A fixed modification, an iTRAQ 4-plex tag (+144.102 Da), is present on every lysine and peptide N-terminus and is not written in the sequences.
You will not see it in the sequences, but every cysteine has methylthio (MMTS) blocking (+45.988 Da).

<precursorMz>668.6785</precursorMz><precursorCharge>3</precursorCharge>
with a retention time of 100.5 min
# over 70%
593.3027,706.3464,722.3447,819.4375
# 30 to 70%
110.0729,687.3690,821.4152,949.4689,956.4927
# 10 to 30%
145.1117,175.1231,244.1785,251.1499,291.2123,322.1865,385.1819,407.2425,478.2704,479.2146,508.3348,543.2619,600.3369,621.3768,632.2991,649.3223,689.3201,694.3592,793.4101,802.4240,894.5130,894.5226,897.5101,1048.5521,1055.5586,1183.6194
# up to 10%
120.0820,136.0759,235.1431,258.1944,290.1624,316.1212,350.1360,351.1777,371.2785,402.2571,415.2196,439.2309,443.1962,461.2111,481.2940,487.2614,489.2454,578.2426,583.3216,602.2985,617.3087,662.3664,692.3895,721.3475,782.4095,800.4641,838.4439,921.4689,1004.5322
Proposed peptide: VYADEVQVHLGPTEFR
Conf.: 0.99
Alternative assignments: n/a
Calculated mass: 2003.0234 Da
Precursor error: -4.9 ppm
Intensity explained: 61%
Bond coverage: 12 of 15
Organism: Acidithiobacillus ferrooxidans
Observed mass: 2003.014 Da
Ion assignments:
110.0729,immonium H
120.0820,immonium F
136.0759,immonium Y
244.1785,b1
251.1499,int HL
322.1865,y2
350.1360,int YAD
407.2425,b2
478.2704,b3
593.3027,b4
632.2991,y5-17
649.3223,y5
689.3201,y6-17
706.3464,y6
722.3447,b5
802.4240,y7-17
819.4375,y7
821.4152,b6
949.4689,b7
956.4927,y8
1048.5521,b8
1055.5586,y9
1183.6194,y10

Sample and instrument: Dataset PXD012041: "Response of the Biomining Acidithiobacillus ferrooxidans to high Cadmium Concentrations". The sample material stems from Acidithiobacillus ferrooxidans ATCC 53993. Sample conditions: strain: ATCC 53993; material: cells; itraq mix: control (114), adapted to 100 mM CdSO4 (115), 60 min shock in 75 mM CdSO4 (116). The proteins had been digested by trypsin. Instrument used: TripleTOF 5600.